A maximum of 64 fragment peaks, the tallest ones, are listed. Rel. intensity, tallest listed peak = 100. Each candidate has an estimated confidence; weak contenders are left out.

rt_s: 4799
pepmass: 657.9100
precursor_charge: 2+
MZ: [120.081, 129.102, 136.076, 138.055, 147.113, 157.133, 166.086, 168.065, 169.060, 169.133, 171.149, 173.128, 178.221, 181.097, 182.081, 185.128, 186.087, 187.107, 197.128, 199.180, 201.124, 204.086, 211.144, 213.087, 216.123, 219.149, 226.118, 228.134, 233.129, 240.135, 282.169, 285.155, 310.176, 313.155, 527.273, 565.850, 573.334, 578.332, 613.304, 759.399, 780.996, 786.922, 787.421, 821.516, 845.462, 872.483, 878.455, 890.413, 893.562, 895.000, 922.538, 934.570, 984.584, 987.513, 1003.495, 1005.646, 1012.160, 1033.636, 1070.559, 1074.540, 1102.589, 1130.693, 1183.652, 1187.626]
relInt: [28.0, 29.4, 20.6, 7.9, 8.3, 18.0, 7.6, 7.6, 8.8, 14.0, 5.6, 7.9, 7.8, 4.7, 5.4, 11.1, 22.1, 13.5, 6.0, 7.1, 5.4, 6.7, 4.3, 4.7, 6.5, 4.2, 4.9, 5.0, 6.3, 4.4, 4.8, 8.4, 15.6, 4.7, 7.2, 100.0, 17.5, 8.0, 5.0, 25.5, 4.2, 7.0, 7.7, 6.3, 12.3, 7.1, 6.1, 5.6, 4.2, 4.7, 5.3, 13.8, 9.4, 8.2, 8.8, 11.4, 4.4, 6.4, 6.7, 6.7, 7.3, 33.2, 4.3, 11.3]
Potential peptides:
1) ALPVLERLIYK (confidence 99%)
Chemical formula: C63H107N15O15
Theoretical neutral mass: 1313.8071 Da
Intensity explained: 39%
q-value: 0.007
Protein match: Probable ATP-dependent RNA helicase DDX27 (DDX27, Q96GQ7)
Precursor neutral mass: 1313.805 Da
Peak labels:
- 147.113: y1 +K
- 310.176: y2 +Y
- 934.570: y7
- 1033.636: y8 +V
- 1130.693: y9 +P
- 565.850: y9^2
- 185.128: b2 +AL
- 1005.646: b9
- 129.102: y1-18
- 157.133: a2
- 136.076: imm(Y)

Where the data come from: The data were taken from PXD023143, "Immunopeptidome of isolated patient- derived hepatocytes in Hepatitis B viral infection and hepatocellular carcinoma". Taxonomy: Homo sapiens. The sample: extract: HLA-I bound peptides (immunoprecipitation). There was no protease digestion in this experiment. Instrument: Orbitrap Fusion Lumos, HCD.